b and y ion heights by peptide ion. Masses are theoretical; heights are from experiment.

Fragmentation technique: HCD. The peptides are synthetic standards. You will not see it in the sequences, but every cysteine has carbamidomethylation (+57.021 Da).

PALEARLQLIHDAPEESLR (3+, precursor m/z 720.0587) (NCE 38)
169.097 350 b2
175.119 250 y1
282.181 80 b3
288.203 60 y2
365.690 10 y6++
375.235 170 y3
411.224 30 b4
440.256 310 b8++
496.798 130 b9++
504.278 200 y4
527.252 150 y9++
553.340 10 b10++
621.870 40 b11++
633.320 60 y5
638.362 70 b6
679.383 150 b12++
714.902 30 b13++
730.373 629 y6
751.446 50 b7
801.410 999 y7
874.476 150 y15++
879.505 230 b8
916.437 559 y8
938.997 70 y16++
992.589 330 b9
995.539 170 y17++
1031.058 210 y18++
1053.496 320 y9
1105.673 310 b10
1166.580 70 y10
1279.664 30 y11
1357.759 20 b12

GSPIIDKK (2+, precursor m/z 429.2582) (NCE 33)
145.061 210 b2
147.113 539 y1
242.114 30 b3
275.208 879 y2
357.231 999 y6++
390.235 260 y3
503.319 819 y4
616.403 490 y5
713.456 470 y6

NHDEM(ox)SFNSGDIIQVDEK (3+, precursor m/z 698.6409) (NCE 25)
147.113 60 y1
252.109 50 b2
276.155 130 y2
322.111 40 b5++
365.627 100 b6++
366.200 40 y6++
367.136 30 b3
391.182 310 y3
422.742 60 y7++
490.251 270 y4
496.179 210 b4
539.698 320 b9++
552.283 40 y10++
618.309 629 y5
625.723 220 b11++
643.214 220 b5
682.265 110 b12++
730.246 400 b6
731.393 999 y6
738.807 30 b13++
844.477 310 y7
852.370 40 b15++
877.315 310 b7
959.504 260 y8
991.357 190 b8
1016.526 440 y9
1103.558 290 y10
1217.601 300 y11
1250.438 330 b11
1363.522 120 b12

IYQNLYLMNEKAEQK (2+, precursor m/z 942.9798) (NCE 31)
147.113 69 y1
275.171 161 y2
277.155 310 b2
404.214 80 y3
405.213 195 b3
475.251 230 y4
519.256 333 b4
545.782 57 y9++
603.346 218 y5
632.340 276 b5
683.855 46 y11++
732.389 126 y6
740.877 92 y12++
741.376 46 b12++
795.404 92 b6
804.906 195 y13++
846.432 333 y7
886.438 149 y14++
977.472 632 y8
1090.556 712 y9
1253.620 999 y10
1366.703 230 y11
1480.746 344 y12
1481.746 230 b12
1608.805 80 y13
1610.788 80 b13